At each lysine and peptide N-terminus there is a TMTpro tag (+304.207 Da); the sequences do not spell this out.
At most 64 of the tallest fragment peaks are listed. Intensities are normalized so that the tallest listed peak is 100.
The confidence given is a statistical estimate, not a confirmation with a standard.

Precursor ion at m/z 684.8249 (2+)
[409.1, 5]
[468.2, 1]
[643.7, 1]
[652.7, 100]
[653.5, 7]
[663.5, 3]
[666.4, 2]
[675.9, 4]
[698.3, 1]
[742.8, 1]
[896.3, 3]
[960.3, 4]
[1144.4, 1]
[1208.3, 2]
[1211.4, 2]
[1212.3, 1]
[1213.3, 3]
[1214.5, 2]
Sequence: YTEM[Oxidation]DYAR
Confidence in the match: fairly high, 90%
Could also be: nothing close
Modifications: oxidation on M4 | Mass error: +0.0 ppm | Share of listed intensity explained: 11% | Backbone bonds with an ion: 3 of 7 | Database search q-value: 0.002 | Taxon: Homo sapiens | Neutral mass: 1367.635 Da
Labelled peaks:
409.1  y3+
468.2  b1+
675.9  precursor-H2O++
698.3  b3+
960.3  b5+

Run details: The sample comes from Homo sapiens. Experimental condition: strain: THP-1; material: cells, anti-FLAG immunoprecipitate; treatment: anti-FLAG pull-down; mixed bait: parental, FLAG-KANSL2, FLAG-KANSL3, FLAG-KAT8. The digest was prepared with trypsin. MS2 spectra: CID, acquired on Orbitrap Fusion Lumos. Fragment tolerance: 0.5 m/z.